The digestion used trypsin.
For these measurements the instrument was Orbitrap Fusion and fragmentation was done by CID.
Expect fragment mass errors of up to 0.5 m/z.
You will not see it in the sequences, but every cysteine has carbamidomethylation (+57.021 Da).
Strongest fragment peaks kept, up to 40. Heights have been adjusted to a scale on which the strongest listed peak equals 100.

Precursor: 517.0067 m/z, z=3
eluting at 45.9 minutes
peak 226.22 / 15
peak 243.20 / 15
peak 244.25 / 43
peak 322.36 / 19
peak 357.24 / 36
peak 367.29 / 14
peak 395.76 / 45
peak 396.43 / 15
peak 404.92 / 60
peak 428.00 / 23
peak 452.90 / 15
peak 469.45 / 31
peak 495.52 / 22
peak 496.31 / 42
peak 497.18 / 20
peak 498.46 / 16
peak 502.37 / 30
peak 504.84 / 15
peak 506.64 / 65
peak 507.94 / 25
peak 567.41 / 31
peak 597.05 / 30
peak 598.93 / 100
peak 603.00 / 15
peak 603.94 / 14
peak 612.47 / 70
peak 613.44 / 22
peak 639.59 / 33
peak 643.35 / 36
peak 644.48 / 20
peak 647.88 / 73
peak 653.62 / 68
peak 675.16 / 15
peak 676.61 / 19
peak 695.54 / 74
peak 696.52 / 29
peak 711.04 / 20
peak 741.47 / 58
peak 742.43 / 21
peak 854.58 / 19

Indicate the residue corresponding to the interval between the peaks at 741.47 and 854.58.
They sit 113.11 apart, and that matches leucine or isoleucine (L/I) (residue mass 113.08).

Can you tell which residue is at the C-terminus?
Lysine (K)

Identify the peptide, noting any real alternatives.
TVRPLKIEVGVLPK, 99%

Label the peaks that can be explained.
226.22 [y2-H2O], 244.25 [y2], 357.24 [b3 or y3], 404.92 [b7²⁺], 428.00 [y8²⁺], 469.45 [b8²⁺], 567.41 [b5], 597.05 [y11²⁺ or b11²⁺], 612.47 [y6], 613.44 [y6+i], 653.62 [b12²⁺], 675.16 [y12²⁺], 695.54 [b6], 696.52 [b6+i], 741.47 [y7], 742.43 [y7+i], 854.58 [y8]

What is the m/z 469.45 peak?
The ion b8²⁺ gives the peak at m/z 469.45; it corresponds to the first 8 residues (TVRPLKIE), charge 2+.

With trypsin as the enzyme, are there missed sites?
Missed sites: 1, after K6.

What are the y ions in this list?
y2, y6, y7, y8 and y12.

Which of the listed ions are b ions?
b5, b6, b7, b8 and b12.